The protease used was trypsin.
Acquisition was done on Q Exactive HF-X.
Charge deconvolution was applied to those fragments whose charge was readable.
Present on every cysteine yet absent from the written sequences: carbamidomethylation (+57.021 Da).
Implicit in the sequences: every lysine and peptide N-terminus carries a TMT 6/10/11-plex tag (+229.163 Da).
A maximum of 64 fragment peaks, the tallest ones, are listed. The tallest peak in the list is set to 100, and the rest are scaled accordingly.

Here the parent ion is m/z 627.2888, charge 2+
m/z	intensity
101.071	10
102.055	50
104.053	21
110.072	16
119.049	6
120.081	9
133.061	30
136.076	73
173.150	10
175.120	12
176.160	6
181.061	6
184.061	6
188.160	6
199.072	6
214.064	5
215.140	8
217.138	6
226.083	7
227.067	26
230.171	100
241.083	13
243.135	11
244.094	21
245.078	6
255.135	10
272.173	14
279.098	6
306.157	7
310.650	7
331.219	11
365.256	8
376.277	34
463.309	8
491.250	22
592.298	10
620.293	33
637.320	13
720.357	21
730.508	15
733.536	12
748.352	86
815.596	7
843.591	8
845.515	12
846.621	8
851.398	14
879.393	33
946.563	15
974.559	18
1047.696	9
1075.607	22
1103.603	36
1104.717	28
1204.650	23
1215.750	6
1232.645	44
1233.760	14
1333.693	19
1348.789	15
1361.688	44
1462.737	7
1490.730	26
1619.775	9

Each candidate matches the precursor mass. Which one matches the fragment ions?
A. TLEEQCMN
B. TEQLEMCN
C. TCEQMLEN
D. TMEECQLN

Selected: C, TCEQMLEN. Match counts for b and y ions: 2 for A, 2 for B, 6 for C and 3 for D.

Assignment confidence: very likely, 95%
Peaks accounted for: 230.171 -> cleaved tag; 748.352 -> b4; 102.055 -> imm(E); 620.293 -> b3; 879.393 -> b5; 133.061 -> y1; 491.250 -> b2; 244.094 -> y2-18; 104.053 -> imm(M); 720.357 -> a4; 851.398 -> a5; 331.219 -> b1; 592.298 -> a3; 101.071 -> imm(Q); 245.078 -> y2-17